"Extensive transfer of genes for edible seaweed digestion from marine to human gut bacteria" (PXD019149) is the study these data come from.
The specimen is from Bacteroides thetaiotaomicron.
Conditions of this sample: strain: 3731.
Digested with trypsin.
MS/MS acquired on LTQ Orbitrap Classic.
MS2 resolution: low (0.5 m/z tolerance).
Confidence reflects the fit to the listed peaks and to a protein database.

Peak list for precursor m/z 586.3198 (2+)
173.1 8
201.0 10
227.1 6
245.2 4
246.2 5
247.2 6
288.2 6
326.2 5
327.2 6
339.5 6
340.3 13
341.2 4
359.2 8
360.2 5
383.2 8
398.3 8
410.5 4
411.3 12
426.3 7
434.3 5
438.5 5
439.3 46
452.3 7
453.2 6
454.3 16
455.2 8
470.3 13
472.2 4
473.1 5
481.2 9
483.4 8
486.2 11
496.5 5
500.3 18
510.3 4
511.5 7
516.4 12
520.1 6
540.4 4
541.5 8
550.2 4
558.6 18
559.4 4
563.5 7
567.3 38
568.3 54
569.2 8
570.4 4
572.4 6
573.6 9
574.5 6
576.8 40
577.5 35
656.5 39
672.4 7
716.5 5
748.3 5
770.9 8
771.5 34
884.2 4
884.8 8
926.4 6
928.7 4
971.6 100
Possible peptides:
1. TVSIDPEAIAR: confident, 99%
Modifications: none
Chemical formula: C50H86N14O18
Precursor error: +0.5 ppm
Share of listed intensity explained: 38%
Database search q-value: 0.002
Marked peaks:
173.1 8 a2
201.0 10 b2
227.1 6 ?
245.2 4 ?
246.2 5 y2
247.2 6 ?
288.2 6 b3
326.2 5 ?
327.2 6 ?
339.5 6 ?
340.3 13 ?
341.2 4 ?
359.2 8 y3
360.2 5 ?
383.2 8 b4-H2O
398.3 8 ?
410.5 4 ?
411.3 12 ?
426.3 7 ?
434.3 5 ?
438.5 5 ?
439.3 46 ?
452.3 7 ?
453.2 6 ?
454.3 16 ?
455.2 8 ?
470.3 13 ?
472.2 4 ?
473.1 5 ?
481.2 9 ?
483.4 8 ?
486.2 11 y9(2+)
496.5 5 ?
500.3 18 ?
510.3 4 ?
511.5 7 ?
516.4 12 b5
520.1 6 ?
540.4 4 ?
541.5 8 y5-H2O
550.2 4 ?
558.6 18 ?
559.4 4 ?
563.5 7 ?
567.3 38 ?
568.3 54 ?
569.2 8 ?
570.4 4 ?
572.4 6 ?
573.6 9 ?
574.5 6 ?
576.8 40 ?
577.5 35 precursor-H2O(2+)
656.5 39 y6
672.4 7 ?
716.5 5 ?
748.3 5 ?
770.9 8 ?
771.5 34 y7
884.2 4 ?
884.8 8 y8
926.4 6 b9
928.7 4 ?
971.6 100 y9